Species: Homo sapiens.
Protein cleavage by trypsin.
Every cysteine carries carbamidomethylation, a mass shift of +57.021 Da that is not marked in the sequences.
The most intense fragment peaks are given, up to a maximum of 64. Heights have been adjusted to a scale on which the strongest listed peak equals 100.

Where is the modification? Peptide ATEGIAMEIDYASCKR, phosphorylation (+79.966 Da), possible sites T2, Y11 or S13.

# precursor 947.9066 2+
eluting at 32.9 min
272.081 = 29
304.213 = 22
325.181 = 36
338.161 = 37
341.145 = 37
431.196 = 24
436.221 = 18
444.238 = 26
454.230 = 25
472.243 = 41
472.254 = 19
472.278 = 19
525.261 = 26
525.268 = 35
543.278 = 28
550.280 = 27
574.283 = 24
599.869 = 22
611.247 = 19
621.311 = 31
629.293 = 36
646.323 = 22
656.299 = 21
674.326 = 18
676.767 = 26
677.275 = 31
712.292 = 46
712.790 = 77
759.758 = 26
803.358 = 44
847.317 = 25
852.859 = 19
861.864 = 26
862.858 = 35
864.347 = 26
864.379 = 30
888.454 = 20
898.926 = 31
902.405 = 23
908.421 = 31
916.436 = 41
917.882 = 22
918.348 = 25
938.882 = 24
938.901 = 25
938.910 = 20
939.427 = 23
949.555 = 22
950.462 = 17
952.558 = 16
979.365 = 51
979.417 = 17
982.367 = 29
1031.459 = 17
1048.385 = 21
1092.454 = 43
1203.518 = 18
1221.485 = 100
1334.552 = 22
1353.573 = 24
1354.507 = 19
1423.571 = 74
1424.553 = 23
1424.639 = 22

The modification is on Y11: ATEGIAMEIDY[Phospho]ASCKR. y4 at 550.280 and y5 at 621.311 can be matched with the modification on Y11, but not with it on S13. Modification at Y11 explains y7 at 979.365, y9 at 1221.485 and y11 at 1423.571; modification at T2 does not.

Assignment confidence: very high
Matched peaks: b4-H2O 341.145, b5-H2O 454.230, b5 472.243, b6-H2O 525.268, b6 543.278, y4 550.280, y9^2 611.247, y5 621.311, a7 646.323, b7-H2O 656.299, b7 674.326, y10^2 676.767, y11^2 712.292, y11^2 iso1 712.790, b8 803.358, y6-NH3 847.317, y14-H2O^2 852.859, y14^2 861.864, y6 864.347, prec-H3PO4^2 898.926, b9 916.436, prec-H2O^2 938.901, y7 979.365, b10 1031.459, y8 1092.454, y9 1221.485, y10-H2O 1334.552, y11 1423.571